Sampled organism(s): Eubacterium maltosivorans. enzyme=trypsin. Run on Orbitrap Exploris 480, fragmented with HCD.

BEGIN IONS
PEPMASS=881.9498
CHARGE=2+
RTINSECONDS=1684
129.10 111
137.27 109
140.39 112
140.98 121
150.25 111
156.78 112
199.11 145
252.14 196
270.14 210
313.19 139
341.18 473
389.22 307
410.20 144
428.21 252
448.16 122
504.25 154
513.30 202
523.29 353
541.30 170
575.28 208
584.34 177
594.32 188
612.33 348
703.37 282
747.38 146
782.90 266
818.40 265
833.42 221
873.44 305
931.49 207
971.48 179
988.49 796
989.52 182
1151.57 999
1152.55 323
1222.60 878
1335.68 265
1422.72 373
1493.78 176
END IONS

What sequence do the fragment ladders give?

The precursor is at m/z 881.9498, its charge is 2+, and its neutral mass is 1761.885 Da.

y series, reading in from the C-terminus, initial value water plus a proton (19.018):
y? 389.22: +370.20 = a stretch that the mass alone does not identify
y? 504.25: +115.03 = D
y? 575.28: +71.03 = A
y? 703.37: +128.09 = K
y? 818.40: +115.03 = D
y? 931.49: +113.09 = L/I
y? 988.49: +57.00 = G
y? 1151.57: +163.08 = Y
y? 1222.60: +71.03 = A
y? 1335.68: +113.08 = L/I
y? 1422.72: +87.04 = S
y? 1493.78: +71.06 = A
From the final y ion to the whole peptide (MH+): 269.11 = a stretch that the mass alone does not identify

b fragments, read from the N-terminus, starting with one proton (1.007):
b2 199.11: +198.10 = a gap that could be P + T
b3 270.14: +71.03 = A
b4 341.18: +71.04 = A
b5 428.21: +87.03 = S
b6 541.30: +113.09 = L/I
b7 612.33: +71.03 = A

Putting the steps together: [gap 198.10]AASLAYGLDKAD[gap 370.20]. This is not a full sequence. L = Leu or Ile.

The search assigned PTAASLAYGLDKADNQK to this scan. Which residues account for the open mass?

Gap 198.10 -> PT (198.100)
Gap 370.20 -> NQK (370.196)
Peptide mass: 1761.890 Da (calculated).

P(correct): 99%
Peak labels: 389.22 (y3 +NQK), 504.25 (y4 +D), 575.28 (y5 +A), 703.37 (y6 +K), 818.40 (y7 +D), 931.49 (y8 +L), 988.49 (y9 +G), 1151.57 (y10 +Y), 1222.60 (y11 +A), 1335.68 (y12 +L), 1422.72 (y13 +S), 1493.78 (y14 +A), 747.38 (y14++), 782.90 (y15++ +A), 833.42 (y16++ +T), 199.11 (b2 +PT), 270.14 (b3 +A), 341.18 (b4 +A), 428.21 (b5 +S), 541.30 (b6 +L), 612.33 (b7 +A), 129.10 (y1-H2O), 971.48 (y9-NH3), 252.14 (b3-H2O), 410.20 (b5-H2O), 523.29 (b6-H2O), 594.32 (b7-H2O), 313.19 (a4), 513.30 (a6), 584.34 (a7), 873.44 (parent-NH3++)